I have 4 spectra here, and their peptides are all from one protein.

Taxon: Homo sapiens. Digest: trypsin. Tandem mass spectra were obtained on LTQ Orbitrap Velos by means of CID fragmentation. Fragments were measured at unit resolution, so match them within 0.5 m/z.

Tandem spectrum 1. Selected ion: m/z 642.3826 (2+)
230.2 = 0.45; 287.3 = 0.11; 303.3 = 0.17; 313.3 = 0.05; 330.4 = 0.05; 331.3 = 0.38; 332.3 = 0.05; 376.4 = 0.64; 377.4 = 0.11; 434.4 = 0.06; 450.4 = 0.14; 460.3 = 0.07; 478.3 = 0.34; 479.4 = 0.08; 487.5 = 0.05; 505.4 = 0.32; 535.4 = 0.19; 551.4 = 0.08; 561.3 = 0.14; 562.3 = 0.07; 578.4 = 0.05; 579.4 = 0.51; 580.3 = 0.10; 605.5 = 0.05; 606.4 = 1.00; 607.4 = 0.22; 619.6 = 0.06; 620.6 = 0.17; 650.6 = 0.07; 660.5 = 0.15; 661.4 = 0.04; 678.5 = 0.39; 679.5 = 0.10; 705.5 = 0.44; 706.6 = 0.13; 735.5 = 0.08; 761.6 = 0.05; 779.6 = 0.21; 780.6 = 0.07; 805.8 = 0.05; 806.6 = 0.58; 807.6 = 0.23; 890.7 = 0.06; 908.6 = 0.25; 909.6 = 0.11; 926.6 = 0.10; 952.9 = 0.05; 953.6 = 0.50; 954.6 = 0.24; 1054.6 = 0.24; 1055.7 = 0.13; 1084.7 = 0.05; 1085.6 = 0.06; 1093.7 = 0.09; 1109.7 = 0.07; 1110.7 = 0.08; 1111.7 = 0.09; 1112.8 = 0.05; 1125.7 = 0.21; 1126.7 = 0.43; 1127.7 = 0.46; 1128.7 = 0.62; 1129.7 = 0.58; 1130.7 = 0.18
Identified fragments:
  376.4 y1
  505.4 y2
  606.4 y3
  705.5 y4
  806.6 y5
  953.6 y6
  331.3 b1
  478.3 b2
  579.4 b3
  678.5 b4
  779.6 b5
  908.6 b6
  487.5 y2-H2O
  460.3 b2-H2O
  561.3 b3-H2O
  660.5 b4-H2O
  761.6 b5-H2O
  890.7 b6-H2O
  303.3 a1
  450.4 a2
  551.4 a3
  377.4 y1 13C
  479.4 b2 13C
  580.3 b3 13C
  607.4 y3 13C
  661.4 b4-H2O 13C
  679.5 b4 13C
  706.6 y4 13C
  780.6 b5 13C
  807.6 y5 13C
  909.6 b6 13C
  954.6 y6 13C
Rank 1: (+229.16)-TFTVTEK(+229.16)
Est. probability: 99%

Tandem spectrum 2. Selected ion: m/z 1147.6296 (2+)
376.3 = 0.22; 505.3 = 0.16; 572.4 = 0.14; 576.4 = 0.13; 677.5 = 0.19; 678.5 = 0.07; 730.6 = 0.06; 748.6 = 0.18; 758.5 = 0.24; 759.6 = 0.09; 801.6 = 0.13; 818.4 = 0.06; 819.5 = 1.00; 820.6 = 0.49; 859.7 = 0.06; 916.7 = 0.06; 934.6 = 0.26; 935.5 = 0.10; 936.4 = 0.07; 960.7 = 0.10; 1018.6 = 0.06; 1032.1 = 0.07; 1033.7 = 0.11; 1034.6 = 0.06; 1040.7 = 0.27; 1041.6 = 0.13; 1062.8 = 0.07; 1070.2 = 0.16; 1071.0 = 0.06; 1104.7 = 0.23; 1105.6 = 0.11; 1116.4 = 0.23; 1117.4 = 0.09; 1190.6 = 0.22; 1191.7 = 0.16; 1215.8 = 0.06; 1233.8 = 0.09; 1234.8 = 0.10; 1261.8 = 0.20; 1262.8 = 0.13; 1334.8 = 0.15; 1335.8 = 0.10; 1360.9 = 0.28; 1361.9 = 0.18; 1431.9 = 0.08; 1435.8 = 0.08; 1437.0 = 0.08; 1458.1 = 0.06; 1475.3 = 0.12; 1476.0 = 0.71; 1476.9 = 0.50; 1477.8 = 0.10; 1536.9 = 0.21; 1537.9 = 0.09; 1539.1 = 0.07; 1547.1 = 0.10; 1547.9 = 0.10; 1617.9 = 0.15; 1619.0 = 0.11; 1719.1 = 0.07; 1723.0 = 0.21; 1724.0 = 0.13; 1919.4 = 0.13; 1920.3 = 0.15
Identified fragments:
  376.3 y1
  505.3 y2
  576.4 y3
  677.5 y4
  748.6 y5
  819.5 y6
  934.6 y7
  1104.7 y9
  1233.8 y10
  1334.8 y11
  1435.8 y12
  1536.9 y13
  1723.0 y15
  1040.7 y16++
  572.4 b3
  758.5 b5
  859.7 b6
  960.7 b7
  1190.6 b9
  1261.8 b10
  1360.9 b11
  1476.0 b12
  1617.9 b14
  1719.1 b15
  801.6 y6-H2O
  916.7 y7-H2O
  1215.8 y10-H2O
  1033.7 y8 or a8
  678.5 y4 13C
  759.6 b5 13C
  820.6 y6 13C
  935.5 y7 13C
  1105.6 y9 13C
  1191.7 b9 13C
  1262.8 b10 13C
  1335.8 y11 13C
  1361.9 b11 13C
  1437.0 y12 13C
  1476.9 b12 13C
  1537.9 y13 13C
  1619.0 b14 13C
  1724.0 y15 13C
Rank 1: TLK(+229.16)GETTTEAVDAATAEK(+229.16)
Est. probability: 99%

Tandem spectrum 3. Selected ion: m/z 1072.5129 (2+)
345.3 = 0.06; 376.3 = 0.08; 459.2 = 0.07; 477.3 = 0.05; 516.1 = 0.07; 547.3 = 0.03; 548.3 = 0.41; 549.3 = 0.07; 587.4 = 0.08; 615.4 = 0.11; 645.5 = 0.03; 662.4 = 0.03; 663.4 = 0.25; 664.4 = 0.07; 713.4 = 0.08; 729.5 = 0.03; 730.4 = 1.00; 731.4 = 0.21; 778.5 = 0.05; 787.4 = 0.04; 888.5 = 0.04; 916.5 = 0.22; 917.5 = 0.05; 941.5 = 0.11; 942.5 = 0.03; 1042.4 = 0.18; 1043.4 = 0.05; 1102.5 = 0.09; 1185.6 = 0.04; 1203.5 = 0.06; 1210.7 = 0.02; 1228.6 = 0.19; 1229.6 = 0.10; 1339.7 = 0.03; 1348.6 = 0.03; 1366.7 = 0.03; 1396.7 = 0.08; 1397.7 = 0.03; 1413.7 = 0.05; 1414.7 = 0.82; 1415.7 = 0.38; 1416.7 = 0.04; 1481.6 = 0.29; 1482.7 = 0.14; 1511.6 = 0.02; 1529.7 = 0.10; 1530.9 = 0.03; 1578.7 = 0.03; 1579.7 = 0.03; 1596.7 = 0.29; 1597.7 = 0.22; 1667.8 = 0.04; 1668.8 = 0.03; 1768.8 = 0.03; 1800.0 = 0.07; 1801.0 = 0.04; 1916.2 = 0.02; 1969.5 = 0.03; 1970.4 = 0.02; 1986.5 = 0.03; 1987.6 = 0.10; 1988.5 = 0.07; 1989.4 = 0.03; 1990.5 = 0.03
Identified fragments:
  376.3 y1
  477.3 y2
  548.3 y3
  663.4 y4
  778.5 y5
  941.5 y6
  1042.4 y7
  1228.6 y8
  1414.7 y10
  1529.7 y11
  1800.0 y14
  345.3 b1
  459.2 b2
  516.1 b3
  615.4 b4
  730.4 b5
  787.4 b6
  916.5 b7
  1102.5 b8
  1203.5 b9
  1366.7 b10
  1481.6 b11
  1596.7 b12
  1768.8 b14
  645.5 y4-H2O
  1210.7 y8-H2O
  1339.7 y9-H2O
  1396.7 y10-H2O
  713.4 b5-NH3
  1185.6 b9-H2O
  1348.6 b10-H2O
  1578.7 b12-H2O
  587.4 a4
  888.5 a7
  549.3 y3 13C
  664.4 y4 13C
  731.4 b5 13C
  917.5 b7 13C
  942.5 y6 13C
  1043.4 y7 13C
  1229.6 y8 13C
  1415.7 y10 13C
  1482.7 b11 13C
  1530.9 y11 13C
  1597.7 b12 13C
  1801.0 y14 13C
Rank 1: (+229.16)-DNGVDGEWTYDDATK(+229.16)
Est. probability: 99%

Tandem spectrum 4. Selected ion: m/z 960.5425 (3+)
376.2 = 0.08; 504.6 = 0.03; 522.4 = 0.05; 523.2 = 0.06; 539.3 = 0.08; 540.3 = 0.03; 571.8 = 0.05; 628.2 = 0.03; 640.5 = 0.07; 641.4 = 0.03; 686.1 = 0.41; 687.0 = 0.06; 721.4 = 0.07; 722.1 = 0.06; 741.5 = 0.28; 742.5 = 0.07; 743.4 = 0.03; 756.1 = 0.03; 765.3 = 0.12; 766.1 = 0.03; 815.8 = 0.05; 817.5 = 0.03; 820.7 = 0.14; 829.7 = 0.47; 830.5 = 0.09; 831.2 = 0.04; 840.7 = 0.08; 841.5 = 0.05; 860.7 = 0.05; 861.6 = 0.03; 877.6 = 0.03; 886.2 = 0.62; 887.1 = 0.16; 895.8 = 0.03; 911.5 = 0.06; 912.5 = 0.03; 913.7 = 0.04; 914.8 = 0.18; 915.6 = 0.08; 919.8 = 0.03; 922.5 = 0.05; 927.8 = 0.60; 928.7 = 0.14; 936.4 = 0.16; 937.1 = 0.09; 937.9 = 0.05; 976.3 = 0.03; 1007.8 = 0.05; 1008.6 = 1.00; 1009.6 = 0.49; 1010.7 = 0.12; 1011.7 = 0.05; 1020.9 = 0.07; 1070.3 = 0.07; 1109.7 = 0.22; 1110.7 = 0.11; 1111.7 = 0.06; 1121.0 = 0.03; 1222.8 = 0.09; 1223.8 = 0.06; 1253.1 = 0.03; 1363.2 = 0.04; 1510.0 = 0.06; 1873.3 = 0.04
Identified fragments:
  376.2 y1
  539.3 y2
  640.5 y3
  741.5 y4
  840.7 y5
  911.5 y6
  1008.6 y7
  1109.7 y8
  1222.8 y9
  1510.0 y12
  817.5 b3
  914.8 b4
  571.8 b6++
  686.1 b8++
  765.3 b10++
  829.7 b11++
  886.2 b12++
  936.4 b13++
  1020.9 b15++
  1070.3 b16++
  1121.0 b17++
  860.7 y14-H2O++
  820.7 b11-H2O++
  927.8 b13-H2O++
  540.3 y2 13C
  641.4 y3 13C
  742.5 y4 13C
  912.5 y6 13C
  915.6 b4 13C
  1009.6 y7 13C
  1110.7 y8 13C
  1223.8 y9 13C
Rank 1: (+229.16)-TEK(+229.16)PEVIDASELTPAVTTYK(+229.16)
Est. probability: 99%

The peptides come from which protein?
Immunoglobulin G-binding protein G (spg, P06654, Streptococcus sp.).

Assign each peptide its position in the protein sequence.
TLKGETTTEAVDAATAEK (237-254), DNGVDGEWTYDDATK (262-276), TFTVTEK (277-283), TEKPEVIDASELTPAVTTYK (281-300).

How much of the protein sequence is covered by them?
The sequence coverage is 57 of 448 residues, equal to 13%.